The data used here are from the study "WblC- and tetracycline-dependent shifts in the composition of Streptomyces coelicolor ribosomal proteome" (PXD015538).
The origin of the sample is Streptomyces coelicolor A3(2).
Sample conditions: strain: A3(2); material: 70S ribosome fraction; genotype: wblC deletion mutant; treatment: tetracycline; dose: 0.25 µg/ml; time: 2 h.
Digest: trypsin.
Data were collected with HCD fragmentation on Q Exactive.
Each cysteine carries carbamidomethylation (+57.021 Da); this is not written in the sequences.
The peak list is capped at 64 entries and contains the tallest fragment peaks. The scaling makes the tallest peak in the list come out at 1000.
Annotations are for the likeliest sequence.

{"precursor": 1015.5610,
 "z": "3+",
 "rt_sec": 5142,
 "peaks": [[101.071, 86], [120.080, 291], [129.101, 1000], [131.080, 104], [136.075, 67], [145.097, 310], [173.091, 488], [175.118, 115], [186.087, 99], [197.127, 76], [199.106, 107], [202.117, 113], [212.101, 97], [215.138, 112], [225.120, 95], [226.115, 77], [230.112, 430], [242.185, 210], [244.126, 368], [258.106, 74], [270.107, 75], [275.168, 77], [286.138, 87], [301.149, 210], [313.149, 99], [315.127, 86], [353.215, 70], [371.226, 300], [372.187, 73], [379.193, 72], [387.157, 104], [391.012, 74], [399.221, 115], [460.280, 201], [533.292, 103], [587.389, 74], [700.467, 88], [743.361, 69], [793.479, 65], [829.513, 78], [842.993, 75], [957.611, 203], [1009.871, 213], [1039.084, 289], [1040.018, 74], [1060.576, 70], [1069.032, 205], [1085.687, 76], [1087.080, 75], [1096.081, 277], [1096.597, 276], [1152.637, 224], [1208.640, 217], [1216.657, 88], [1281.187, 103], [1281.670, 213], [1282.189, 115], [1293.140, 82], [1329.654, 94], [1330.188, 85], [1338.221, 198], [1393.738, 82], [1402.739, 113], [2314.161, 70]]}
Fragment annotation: 175.12 is y1 +R; 587.39 is y5; 700.47 is y6 +L; 829.51 is y7 +E; 957.61 is y8 +K; 1085.69 is y9 +K; 793.48 is y15(2+); 1096.08 is y20(2+); 1152.64 is y21(2+) +I; 1216.66 is y22(2+) +Q; 1281.19 is y23(2+) +E; 242.19 is b2 +LK; 371.23 is b3 +E; 1087.08 is y20-18(2+); 1393.74 is y25-17(2+); 353.22 is b3-18; 1009.87 is parent-17(3+); 212.10 is AAS-18 internal; 230.11 is AAS internal; 286.14 is DVA internal; 101.07 is Q immonium; 120.08 is F immonium
Sequence: LKELEQIDFEDVAASGLTKKELLVLSR 99%
Modifications: none
Chemical formula: C136H230N34O44
Mass error: -6.3 ppm
Explained intensity: 33%
Cleavages seen: 13 of 26
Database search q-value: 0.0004
Protein: Small ribosomal subunit protein uS2 (rpsB, O31212)
Residues: 114-140